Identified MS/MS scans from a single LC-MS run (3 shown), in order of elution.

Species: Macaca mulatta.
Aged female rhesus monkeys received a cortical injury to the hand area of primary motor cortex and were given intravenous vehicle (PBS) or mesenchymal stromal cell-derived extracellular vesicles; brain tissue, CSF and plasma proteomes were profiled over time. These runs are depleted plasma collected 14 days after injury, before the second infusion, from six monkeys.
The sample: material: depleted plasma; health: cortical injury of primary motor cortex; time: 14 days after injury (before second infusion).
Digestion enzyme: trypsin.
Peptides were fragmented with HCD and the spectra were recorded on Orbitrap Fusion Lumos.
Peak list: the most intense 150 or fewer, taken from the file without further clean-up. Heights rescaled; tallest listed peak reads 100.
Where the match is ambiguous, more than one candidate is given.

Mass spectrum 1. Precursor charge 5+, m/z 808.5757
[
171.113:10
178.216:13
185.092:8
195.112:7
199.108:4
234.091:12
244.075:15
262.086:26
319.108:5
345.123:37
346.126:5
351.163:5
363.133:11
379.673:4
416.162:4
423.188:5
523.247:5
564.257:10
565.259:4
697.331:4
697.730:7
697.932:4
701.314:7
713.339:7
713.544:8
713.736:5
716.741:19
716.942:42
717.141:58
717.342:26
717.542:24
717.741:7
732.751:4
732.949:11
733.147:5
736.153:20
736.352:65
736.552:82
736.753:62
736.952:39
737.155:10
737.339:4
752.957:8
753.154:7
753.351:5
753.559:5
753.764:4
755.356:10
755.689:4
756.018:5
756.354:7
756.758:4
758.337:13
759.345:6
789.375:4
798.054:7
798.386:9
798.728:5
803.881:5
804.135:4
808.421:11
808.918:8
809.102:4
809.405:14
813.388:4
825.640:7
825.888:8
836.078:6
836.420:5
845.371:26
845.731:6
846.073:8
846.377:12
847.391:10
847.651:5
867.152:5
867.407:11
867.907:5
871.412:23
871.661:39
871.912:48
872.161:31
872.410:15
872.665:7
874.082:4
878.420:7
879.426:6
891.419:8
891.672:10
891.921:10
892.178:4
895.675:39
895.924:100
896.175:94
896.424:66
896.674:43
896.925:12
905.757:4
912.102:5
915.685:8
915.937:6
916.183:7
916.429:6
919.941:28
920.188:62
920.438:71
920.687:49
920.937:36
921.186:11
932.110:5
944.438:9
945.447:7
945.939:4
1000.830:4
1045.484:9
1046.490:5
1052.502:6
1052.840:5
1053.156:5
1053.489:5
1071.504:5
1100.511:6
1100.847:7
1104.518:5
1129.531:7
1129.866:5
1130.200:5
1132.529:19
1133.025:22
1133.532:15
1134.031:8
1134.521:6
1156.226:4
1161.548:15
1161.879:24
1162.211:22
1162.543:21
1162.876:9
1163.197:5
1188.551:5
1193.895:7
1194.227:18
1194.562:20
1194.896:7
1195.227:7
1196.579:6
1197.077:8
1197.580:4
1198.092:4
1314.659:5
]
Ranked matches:
#1 C[+57.0215]TTPPPSSGPTYQC[+57.0215]LKGTGENYRGDVAVTVSGHTC[+57.0215]QR (90%)
Theoretical neutral mass: 4037.8418 Da
Matched intensity: 27%
Protein match: Plasminogen (PLG, A0A5F7ZJ53)
Location: 262-298
Protein's organism: Macaca mulatta
Fragment assignments: 736.352 is y20^3 | 345.123 is b3-18 | 845.371 is y7 | 262.086 is b2 | 1161.879 is y32^3 iso1 | 1162.211 is y32^3 iso2 | 1133.025 is y21^2 iso1 | 1162.543 is y32^3 iso3 | 1194.562 is y33^3 iso2 | 736.153 is y34^5 | 1132.529 is y21^2 | 1194.227 is y33^3 iso1 | 244.075 is b2-18 | 1133.532 is y21^2 iso2 | 1161.548 is y32^3 | 758.337 is y6 | 846.377 is y7 iso1 | 234.091 is a2 | 363.133 is b3 | 564.257 is y4 | 755.356 is y21^3 | 1045.484 is y9 | 944.438 is y8 | 798.386 is y22^3 iso1 | 1197.077 is y22^2 iso1 | 1134.031 is y21^2 iso3 | 701.314 is y5 | 1193.895 is y33^3 | 756.354 is y21^3 iso3 | 945.447 is y8 iso1 | 798.054 is y22^3 | 1194.896 is y33^3 iso3 | 1196.579 is y22^2 | 759.345 is y6 iso1 | 756.018 is y21^3 iso2 | 1046.490 is y9 iso1 | 351.163 is y5^2 | 346.126 is b3-18 iso1 | 423.188 is y7^2 | 523.247 is y9^2 | 1314.659 is y12 | 813.388 is y15-17^2 | 1197.580 is y22^2 iso2 | 379.673 is y6^2 | 565.259 is y4 iso1 | 755.689 is y21^3 iso1 | 1198.092 is y22^2 iso3

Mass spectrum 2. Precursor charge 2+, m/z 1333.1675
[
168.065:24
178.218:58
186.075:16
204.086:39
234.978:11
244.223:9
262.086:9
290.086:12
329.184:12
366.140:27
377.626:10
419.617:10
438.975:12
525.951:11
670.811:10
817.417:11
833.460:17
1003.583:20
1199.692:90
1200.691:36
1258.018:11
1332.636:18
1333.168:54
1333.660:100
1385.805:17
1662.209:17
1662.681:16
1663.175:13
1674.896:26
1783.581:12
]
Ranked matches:
#1 SQISSC[+57.0215]SLQSSDSVPVGLC[+57.0215]KGSLIR (90%)
Theoretical neutral mass: 2664.3211 Da
Matched intensity: 51%
Fragment assignments: 1333.660 is parent^2 iso1 | 1199.692 is y11 | 1333.168 is parent^2 | 1200.691 is y11 iso1 | 1674.896 is y16 | 1003.583 is y9 | 833.460 is y7 | 1385.805 is y13 | 329.184 is b3

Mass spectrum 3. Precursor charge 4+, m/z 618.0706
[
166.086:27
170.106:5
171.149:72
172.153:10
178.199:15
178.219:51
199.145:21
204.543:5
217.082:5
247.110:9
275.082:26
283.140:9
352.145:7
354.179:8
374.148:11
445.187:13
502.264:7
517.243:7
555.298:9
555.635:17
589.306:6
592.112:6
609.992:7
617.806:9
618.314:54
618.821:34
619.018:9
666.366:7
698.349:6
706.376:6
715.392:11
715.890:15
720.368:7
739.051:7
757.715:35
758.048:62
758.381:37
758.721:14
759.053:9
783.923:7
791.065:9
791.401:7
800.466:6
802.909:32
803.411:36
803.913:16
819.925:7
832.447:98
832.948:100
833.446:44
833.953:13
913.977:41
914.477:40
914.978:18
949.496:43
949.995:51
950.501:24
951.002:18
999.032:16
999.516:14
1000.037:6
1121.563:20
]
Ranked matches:
#1 VVGGC[+57.0215]VAYPHSWPWQISLRTR (90%)
Theoretical neutral mass: 2468.2536 Da
Matched intensity: 64%
Protein match: Plasminogen (PLG, P12545)
Location: 581-601
Protein's organism: Macaca mulatta
Fragment assignments: 832.948 is y13^2 iso1 | 832.447 is y13^2 | 171.149 is a2 | 758.048 is y19^3 iso1 | 949.995 is y15^2 iso1 | 833.446 is y13^2 iso2 | 949.496 is y15^2 | 913.977 is y14^2 | 914.477 is y14^2 iso1 | 758.381 is y19^3 iso2 | 757.715 is y19^3 | 275.082 is GGC[+57.0215] internal | 950.501 is y15^2 iso2 | 199.145 is b2 | 914.978 is y14^2 iso2 | 951.002 is y15^2 iso3 | 555.635 is y13^3 iso1 | 999.032 is y16^2 | 715.890 is y11^2 iso1 | 758.721 is y19^3 iso3 | 833.953 is y13^2 iso3 | 715.392 is y11^2 | 374.148 is VGGC[+57.0215] internal | 172.153 is a2 iso1 | 555.298 is y13^3 | 783.923 is y12^2